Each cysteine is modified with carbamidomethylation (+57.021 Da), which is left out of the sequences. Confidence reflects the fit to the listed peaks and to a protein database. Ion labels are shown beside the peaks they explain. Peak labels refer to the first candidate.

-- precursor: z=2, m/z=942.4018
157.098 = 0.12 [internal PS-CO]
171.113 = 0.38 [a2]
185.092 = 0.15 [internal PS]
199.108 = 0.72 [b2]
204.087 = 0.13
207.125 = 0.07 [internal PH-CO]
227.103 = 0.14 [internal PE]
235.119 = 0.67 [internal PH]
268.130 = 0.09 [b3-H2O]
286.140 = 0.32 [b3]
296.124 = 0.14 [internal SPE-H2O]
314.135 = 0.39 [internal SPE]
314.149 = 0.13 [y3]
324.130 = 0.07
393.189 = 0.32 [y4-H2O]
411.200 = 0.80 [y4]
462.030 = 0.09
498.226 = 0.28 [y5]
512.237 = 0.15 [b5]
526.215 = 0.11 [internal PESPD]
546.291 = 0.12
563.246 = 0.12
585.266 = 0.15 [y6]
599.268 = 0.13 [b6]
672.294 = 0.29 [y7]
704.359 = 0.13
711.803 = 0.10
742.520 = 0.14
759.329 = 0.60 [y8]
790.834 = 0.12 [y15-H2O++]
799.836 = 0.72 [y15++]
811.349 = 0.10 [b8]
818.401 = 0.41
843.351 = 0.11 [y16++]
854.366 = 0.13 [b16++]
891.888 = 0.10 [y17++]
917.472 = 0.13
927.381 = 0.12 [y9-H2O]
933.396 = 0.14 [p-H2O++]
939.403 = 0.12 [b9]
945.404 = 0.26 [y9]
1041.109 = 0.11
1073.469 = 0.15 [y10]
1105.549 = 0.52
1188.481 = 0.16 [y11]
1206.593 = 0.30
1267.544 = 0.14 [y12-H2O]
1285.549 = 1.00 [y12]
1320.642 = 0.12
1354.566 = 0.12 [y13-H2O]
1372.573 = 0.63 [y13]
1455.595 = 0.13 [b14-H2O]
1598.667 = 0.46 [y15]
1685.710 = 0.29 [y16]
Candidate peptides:
  TPSPESPDQWSSSSPHSA - 0.90
Molecular formula: C79H114N22O32; Calculated mass: 1882.7969 Da; Precursor mass error: -4.2 ppm; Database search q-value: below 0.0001; Source protein: Neurogenic locus notch homolog protein 2 (Notch2, O35516); Observed mass: 1882.789 Da

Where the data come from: The peptides went into the measurement without being digested by a protease. Mass spectrometer: Q Exactive.